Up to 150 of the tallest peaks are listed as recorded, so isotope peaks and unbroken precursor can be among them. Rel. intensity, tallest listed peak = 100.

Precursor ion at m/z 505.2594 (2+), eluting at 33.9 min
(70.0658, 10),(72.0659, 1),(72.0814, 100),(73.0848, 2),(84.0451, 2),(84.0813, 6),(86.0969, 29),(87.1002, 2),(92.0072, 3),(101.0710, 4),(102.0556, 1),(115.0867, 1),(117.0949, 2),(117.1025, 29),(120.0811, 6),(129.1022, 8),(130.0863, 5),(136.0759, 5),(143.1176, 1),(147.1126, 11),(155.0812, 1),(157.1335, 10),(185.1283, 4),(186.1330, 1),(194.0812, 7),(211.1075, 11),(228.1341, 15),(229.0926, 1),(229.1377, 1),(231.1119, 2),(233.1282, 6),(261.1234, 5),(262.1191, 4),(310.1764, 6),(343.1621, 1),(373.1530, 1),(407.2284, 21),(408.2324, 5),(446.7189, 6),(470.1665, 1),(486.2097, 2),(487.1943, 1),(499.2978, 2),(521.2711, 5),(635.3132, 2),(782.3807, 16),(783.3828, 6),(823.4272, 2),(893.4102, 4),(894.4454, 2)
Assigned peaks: 147.1126 = y1, 310.1764 = y2, 407.2284 = y3, 521.2711 = y4, 635.3132 = y5, 782.3807 = y6, 228.1341 = b2, 129.1022 = y1-H2O, 130.0863 = y1-NH3, 893.4102 = y7-NH3, 211.1075 = b2-NH3, 229.0926 = internal-NN, 233.1282 = internal-PY-CO, 261.1234 = internal-PY, 262.1191 = internal-FN, 70.0658 = Imm-P, 72.0814 = Imm-V, 84.0451 = Imm-Q-NH3, 84.0813 = Imm-K-NH3, 101.0710 = Imm-Q, 120.0811 = Imm-F, 136.0759 = Imm-Y, 73.0848 = Imm-V M+1, 229.1377 = b2 M+1, 408.2324 = y3 M+1, 783.3828 = y6 M+1
Sequence: VQFNNPYK
Conf.: firm, 99%
PTMs: none
Calculated monoisotopic mass: 1008.5029 Da
Precursor mass error: +1.4 ppm
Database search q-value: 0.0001
Source protein: Ribosomal protein L2 C-terminal domain-containing protein (PANT1444_LOCUS7450, A0A7S0EFU0)
Species: Phaeocystis antarctica

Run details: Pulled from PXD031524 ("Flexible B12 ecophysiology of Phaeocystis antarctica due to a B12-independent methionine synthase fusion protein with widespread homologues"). This one is from Phaeocystis antarctica. Digestion protease: trypsin. These spectra were measured on Q Exactive.